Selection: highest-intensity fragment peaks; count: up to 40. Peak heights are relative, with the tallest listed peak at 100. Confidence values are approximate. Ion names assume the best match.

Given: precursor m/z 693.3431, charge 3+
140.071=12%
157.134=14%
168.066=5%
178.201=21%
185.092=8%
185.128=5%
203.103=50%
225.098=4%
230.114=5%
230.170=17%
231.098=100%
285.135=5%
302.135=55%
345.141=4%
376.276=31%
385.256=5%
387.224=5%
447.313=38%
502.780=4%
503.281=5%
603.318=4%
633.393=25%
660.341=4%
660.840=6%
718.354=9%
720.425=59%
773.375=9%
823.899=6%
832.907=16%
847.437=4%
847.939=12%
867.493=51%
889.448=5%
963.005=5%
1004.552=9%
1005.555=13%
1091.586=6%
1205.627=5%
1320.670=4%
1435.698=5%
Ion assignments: 157.134 = int AI-28, 185.128 = int AI, 203.103 = a2, 225.098 = int SH, 230.114 = int TQ, 230.170 = tag ion, 231.098 = b2, 285.135 = int HF, 302.135 = b3, 345.141 = int TQD, 376.276 = y1, 447.313 = y2, 502.780 = y6(2+), 503.281 = y6(2+) 13C, 603.318 = y9(2+), 633.393 = y3, 660.341 = y10(2+), 660.840 = y10(2+) 13C, 720.425 = y4, 773.375 = y12-17(2+), 823.899 = y13-17(2+), 867.493 = y5, 1004.552 = y6, 1091.586 = y7, 1205.627 = y9
Suggested sequence: TEAITQDNGGSHFSWAK[TMT6plex] (99%)
Mods: a TMT 6/10/11-plex tag on K17 | Monoisotopic mass: 2077.0068 Da | Mass error: +0.3 ppm | Protein match: Probable D-lactate dehydrogenase, mitochondrial (Ldhd, Q7TNG8) | Position in protein: 319-335 | Taxon: Mus musculus | Stretches of unproven order: T1-E2, I4-D7

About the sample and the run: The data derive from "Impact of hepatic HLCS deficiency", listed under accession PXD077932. Sample source (organism): Mus musculus. Experimental condition: run type: fraction series; material: liver; genotype: Hlcs floxed; time: 24 h fasted; tmt mix: eGFP-injected control and iCre-injected Hlcs liver knockout; fraction: 16. Proteolytic enzyme: trypsin. Acquisition details: instrument Orbitrap Fusion Lumos, fragmentation HCD.